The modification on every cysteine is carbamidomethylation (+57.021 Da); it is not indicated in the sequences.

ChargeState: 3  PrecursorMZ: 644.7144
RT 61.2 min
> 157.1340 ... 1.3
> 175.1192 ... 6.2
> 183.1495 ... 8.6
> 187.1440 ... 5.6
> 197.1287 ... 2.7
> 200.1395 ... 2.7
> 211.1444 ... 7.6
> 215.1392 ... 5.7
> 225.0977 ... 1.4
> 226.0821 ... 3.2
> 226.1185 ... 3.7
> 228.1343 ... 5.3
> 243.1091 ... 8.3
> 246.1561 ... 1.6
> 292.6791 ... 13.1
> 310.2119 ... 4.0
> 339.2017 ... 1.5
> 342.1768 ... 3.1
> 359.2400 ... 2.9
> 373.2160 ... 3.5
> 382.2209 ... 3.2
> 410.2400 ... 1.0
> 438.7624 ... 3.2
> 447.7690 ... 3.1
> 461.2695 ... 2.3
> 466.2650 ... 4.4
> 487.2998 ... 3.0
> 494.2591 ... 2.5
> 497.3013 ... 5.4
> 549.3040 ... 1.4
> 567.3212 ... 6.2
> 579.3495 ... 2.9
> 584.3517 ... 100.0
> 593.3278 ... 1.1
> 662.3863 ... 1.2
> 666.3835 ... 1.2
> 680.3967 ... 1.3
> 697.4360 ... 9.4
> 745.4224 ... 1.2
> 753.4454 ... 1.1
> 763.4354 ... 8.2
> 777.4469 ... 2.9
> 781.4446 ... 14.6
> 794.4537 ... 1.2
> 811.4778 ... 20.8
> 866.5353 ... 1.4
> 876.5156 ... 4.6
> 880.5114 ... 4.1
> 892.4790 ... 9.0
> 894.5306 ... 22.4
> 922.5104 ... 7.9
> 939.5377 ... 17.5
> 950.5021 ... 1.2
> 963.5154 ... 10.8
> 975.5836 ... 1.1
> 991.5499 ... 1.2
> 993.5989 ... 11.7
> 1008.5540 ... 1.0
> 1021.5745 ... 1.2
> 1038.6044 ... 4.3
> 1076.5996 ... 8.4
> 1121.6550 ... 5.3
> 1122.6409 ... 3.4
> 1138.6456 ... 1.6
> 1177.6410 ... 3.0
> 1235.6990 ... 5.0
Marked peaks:
175.1192 y1 +R
246.1561 y2 +A
359.2400 y3 +L
487.2998 y4 +Q
584.3517 y5 +P
292.6791 y5²⁺
697.4360 y6 +I
811.4778 y7 +N
939.5377 y8 +Q
1038.6044 y9 +V
211.1444 b2 +LP
466.2650 b5 +PGT
579.3495 b6 +I
680.3967 b7 +T
781.4446 b8 +T
894.5306 b9 +L
993.5989 b10 +V
1121.6550 b11 +Q
1235.6990 b12 +N
567.3212 y5-NH3
794.4537 y7-NH3
922.5104 y8-NH3
1021.5745 y9-NH3
662.3863 b7-H2O
763.4354 b8-H2O
876.5156 b9-H2O
975.5836 b10-H2O
183.1495 a2
753.4454 a8
866.5353 a9
187.1440 int(TI-CO)
197.1287 int(TI-H2O)
200.1395 int(VQ-CO)
215.1392 int(TI)
226.1185 int(PQ)
228.1343 int(VQ)
243.1091 int(QN)
339.2017 int(IPQ)
342.1768 int(VQN)
410.2400 int(PQLA)
First choice: LPPGTITTLVQNIPQLAR
Reliability: almost certain, 98%
Other possibilities: -
PTMs: none
Formula: C87H150N24O25
Theoretical neutral mass: 1931.1204 Da
Precursor mass error: +0.5 ppm
Intensity explained: 80%
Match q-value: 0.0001
Taxon: Synechocystis sp.
Observed mass: 1931.121 Da

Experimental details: The sample was sourced from Synechocystis sp. PCC 6803 substr. GT-I. Conditions of this sample: strain: PCC 6803 substrain GT-I; material: cells; medium: BG-11; setting: turbidostat photobioreactor, artificial day-night light regime, 7% CO2. The digest was prepared with trypsin. The spectra come from Q Exactive HF, and fragmentation was by HCD.